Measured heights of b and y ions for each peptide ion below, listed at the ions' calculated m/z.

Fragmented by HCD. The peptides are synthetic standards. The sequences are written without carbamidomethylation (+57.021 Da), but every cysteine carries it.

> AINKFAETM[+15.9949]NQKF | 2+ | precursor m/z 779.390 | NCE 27
mz:185.128, abundance:300, ion:b2
mz:294.181, abundance:450, ion:y2
mz:299.171, abundance:430, ion:b3
mz:422.240, abundance:70, ion:y3
mz:427.266, abundance:310, ion:b4
mz:536.283, abundance:160, ion:y4
mz:568.774, abundance:40, ion:b10++
mz:574.335, abundance:579, ion:b5
mz:630.308, abundance:290, ion:y10++
mz:632.803, abundance:100, ion:b11++
mz:645.372, abundance:450, ion:b6
mz:683.318, abundance:150, ion:y5
mz:687.330, abundance:929, ion:y11++
mz:696.851, abundance:210, ion:b12++
mz:743.872, abundance:90, ion:y12++
mz:774.414, abundance:410, ion:b7
mz:784.366, abundance:390, ion:y6
mz:875.462, abundance:100, ion:b8
mz:913.408, abundance:380, ion:y7
mz:984.445, abundance:839, ion:y8
mz:1022.498, abundance:90, ion:b9
mz:1131.514, abundance:999, ion:y9
mz:1136.541, abundance:110, ion:b10
mz:1259.609, abundance:160, ion:y10
mz:1264.599, abundance:230, ion:b11
mz:1373.652, abundance:130, ion:y11

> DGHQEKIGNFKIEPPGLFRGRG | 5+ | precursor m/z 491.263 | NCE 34
mz:173.056, abundance:10, ion:b2
mz:287.168, abundance:10, ion:y8+++
mz:289.162, abundance:10, ion:y3
mz:310.115, abundance:70, ion:b3
mz:319.519, abundance:100, ion:y9+++
mz:348.159, abundance:10, ion:b6++
mz:381.722, abundance:40, ion:y7++
mz:404.701, abundance:20, ion:b7++
mz:430.248, abundance:320, ion:y8++
mz:438.173, abundance:50, ion:b4
mz:442.926, abundance:20, ion:y12+++
mz:456.574, abundance:20, ion:b12+++
mz:478.775, abundance:999, ion:y9++
mz:490.233, abundance:20, ion:b9++
mz:491.949, abundance:20, ion:y13+++
mz:499.588, abundance:20, ion:b13+++
mz:529.963, abundance:20, ion:y14+++
mz:531.939, abundance:10, ion:b14+++
mz:543.296, abundance:230, ion:y10++
mz:548.970, abundance:110, ion:y15+++
mz:563.767, abundance:40, ion:b10++
mz:567.216, abundance:60, ion:b5
mz:586.665, abundance:50, ion:y16+++
mz:599.838, abundance:250, ion:y11++
mz:627.815, abundance:40, ion:b11++
mz:663.886, abundance:40, ion:y12++
mz:695.311, abundance:20, ion:b6

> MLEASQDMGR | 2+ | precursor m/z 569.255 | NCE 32
mz:175.119, abundance:40, ion:y1
mz:232.140, abundance:60, ion:y2
mz:245.132, abundance:410, ion:b2
mz:347.153, abundance:20, ion:y6++
mz:363.181, abundance:240, ion:y3
mz:374.174, abundance:150, ion:b3
mz:445.212, abundance:30, ion:b4
mz:478.208, abundance:130, ion:y4
mz:503.735, abundance:20, ion:y9++
mz:606.266, abundance:120, ion:y5
mz:693.298, abundance:430, ion:y6
mz:764.336, abundance:619, ion:y7
mz:893.378, abundance:999, ion:y8
mz:1006.462, abundance:160, ion:y9

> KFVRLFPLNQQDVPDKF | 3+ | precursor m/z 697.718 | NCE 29
mz:166.086, abundance:324, ion:y1
mz:294.181, abundance:298, ion:y2
mz:396.250, abundance:130, ion:b6++
mz:409.208, abundance:104, ion:y3
mz:444.776, abundance:234, ion:b7++
mz:501.318, abundance:221, ion:b8++
mz:506.261, abundance:999, ion:y4
mz:545.762, abundance:91, ion:y9++
mz:558.340, abundance:221, ion:b9++
mz:605.329, abundance:259, ion:y5
mz:622.369, abundance:285, ion:b10++
mz:650.830, abundance:117, ion:y11++
mz:686.398, abundance:234, ion:b11++
mz:720.356, abundance:272, ion:y6
mz:743.912, abundance:545, ion:b12++
mz:791.493, abundance:415, ion:b6
mz:793.446, abundance:415, ion:b13++
mz:848.415, abundance:169, ion:y7
mz:899.486, abundance:104, ion:b15++
mz:908.491, abundance:104, ion:y15++
mz:976.473, abundance:117, ion:y8
mz:982.025, abundance:208, ion:y16++
mz:1001.629, abundance:195, ion:b8
mz:1090.516, abundance:143, ion:y9
mz:1115.672, abundance:182, ion:b9

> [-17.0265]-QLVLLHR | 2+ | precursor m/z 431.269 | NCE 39
mz:175.119, abundance:779, ion:y1
mz:225.123, abundance:60, ion:b2
mz:269.677, abundance:70, ion:y4++
mz:312.178, abundance:679, ion:y2
mz:319.211, abundance:20, ion:y5++
mz:324.192, abundance:170, ion:b3
mz:425.262, abundance:999, ion:y3
mz:437.276, abundance:10, ion:b4
mz:538.346, abundance:769, ion:y4
mz:637.414, abundance:160, ion:y5

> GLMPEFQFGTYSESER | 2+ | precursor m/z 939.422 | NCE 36
mz:171.113, abundance:240, ion:b2
mz:175.119, abundance:410, ion:y1
mz:302.153, abundance:30, ion:b3
mz:304.162, abundance:50, ion:y2
mz:391.194, abundance:470, ion:y3
mz:520.236, abundance:100, ion:y4
mz:607.268, abundance:250, ion:y5
mz:770.332, abundance:260, ion:y6
mz:854.370, abundance:20, ion:y14++
mz:871.379, abundance:200, ion:y7
mz:928.401, abundance:989, ion:y8
mz:1075.469, abundance:999, ion:y9
mz:1203.528, abundance:430, ion:y10
mz:1350.596, abundance:529, ion:y11
mz:1479.639, abundance:170, ion:y12
mz:1576.691, abundance:490, ion:y13
mz:1707.732, abundance:10, ion:y14

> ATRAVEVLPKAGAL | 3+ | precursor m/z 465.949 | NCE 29
mz:132.102, abundance:60, ion:y1
mz:203.139, abundance:10, ion:y2
mz:278.676, abundance:190, ion:y6++
mz:314.674, abundance:50, ion:b6++
mz:329.193, abundance:20, ion:b3
mz:331.198, abundance:20, ion:y4
mz:335.218, abundance:30, ion:y7++
mz:364.208, abundance:30, ion:b7++
mz:459.293, abundance:60, ion:y5
mz:499.299, abundance:60, ion:b5
mz:556.345, abundance:999, ion:y6
mz:597.354, abundance:10, ion:b12++
mz:628.341, abundance:519, ion:b6
mz:669.429, abundance:80, ion:y7
mz:727.410, abundance:649, ion:b7
mz:768.498, abundance:20, ion:y8
mz:840.494, abundance:100, ion:b8